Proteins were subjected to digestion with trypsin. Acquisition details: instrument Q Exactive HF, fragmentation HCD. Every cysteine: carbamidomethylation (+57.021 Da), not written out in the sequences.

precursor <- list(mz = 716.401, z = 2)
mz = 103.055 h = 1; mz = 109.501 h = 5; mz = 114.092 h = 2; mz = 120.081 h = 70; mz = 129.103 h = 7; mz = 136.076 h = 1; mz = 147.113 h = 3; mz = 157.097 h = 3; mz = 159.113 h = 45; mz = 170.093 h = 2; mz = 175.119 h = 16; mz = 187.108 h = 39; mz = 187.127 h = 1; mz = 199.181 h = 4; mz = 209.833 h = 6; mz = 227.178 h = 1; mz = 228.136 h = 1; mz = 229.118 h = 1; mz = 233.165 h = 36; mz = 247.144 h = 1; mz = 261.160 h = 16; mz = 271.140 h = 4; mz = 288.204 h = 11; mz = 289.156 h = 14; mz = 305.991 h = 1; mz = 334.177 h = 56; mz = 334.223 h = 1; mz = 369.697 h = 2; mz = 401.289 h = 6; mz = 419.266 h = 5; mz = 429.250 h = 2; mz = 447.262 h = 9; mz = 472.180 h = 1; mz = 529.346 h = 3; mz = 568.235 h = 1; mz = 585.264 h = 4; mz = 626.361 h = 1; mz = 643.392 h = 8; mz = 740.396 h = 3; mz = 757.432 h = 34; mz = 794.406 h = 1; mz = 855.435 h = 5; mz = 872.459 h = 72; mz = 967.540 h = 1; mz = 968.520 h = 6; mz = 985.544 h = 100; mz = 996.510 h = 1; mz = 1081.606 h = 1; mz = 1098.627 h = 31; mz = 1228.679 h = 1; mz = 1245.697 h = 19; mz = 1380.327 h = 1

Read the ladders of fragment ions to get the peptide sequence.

From precursor m/z 716.401 and charge 2+, the neutral mass comes to 1430.787 Da.

y series, read from the C-terminus, starting from water plus a proton (19.018):
y1 175.119: +156.101 = R
y2 288.204: +113.085 = L/I
y3 401.289: +113.085 = L/I
y4 529.346: +128.057 = Q
y5 643.392: +114.046 = N
y6 757.432: +114.040 = N
y7 872.459: +115.027 = D
y8 985.544: +113.085 = L/I
y9 1098.627: +113.083 = L/I
y10 1245.697: +147.070 = F
From: last y ion; to: whole peptide (MH+); difference: 186.10 = possibly W, or S + V

Take a proton (1.007) as the start and read the b series from the N-terminus:
b2 187.108: +186.101 = possibly S + V
b3 334.177: +147.069 = F
b4 447.262: +113.085 = L/I

From these steps alone: (186.101 Da)FLLDNNQLLR. L = Leu or Ile.

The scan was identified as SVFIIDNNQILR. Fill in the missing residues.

SV weighs 186.100, for the gap of 186.101.
The whole peptide comes to 1430.788 Da, against 1430.787 measured.

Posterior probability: 0.99
Labelled peaks:
120.08: imm F
159.11: a2
175.12: y1
187.11: b2
199.18: internal II-CO
227.18: internal II
229.12: internal ID
233.17: internal FI-CO
247.14: internal VF
261.16: internal FI
288.20: y2
334.18: b3
401.29: y3
419.27: a4
429.25: b4-H2O
447.26: b4
472.18: internal DNNQ
529.35: y4
626.36: y5-NH3
643.39: y5
757.43: y6
855.44: y7-NH3
872.46: y7
967.54: y8-H2O
968.52: y8-NH3
985.54: y8
1081.61: y9-NH3
1098.63: y9
1228.68: y10-NH3
1245.70: y10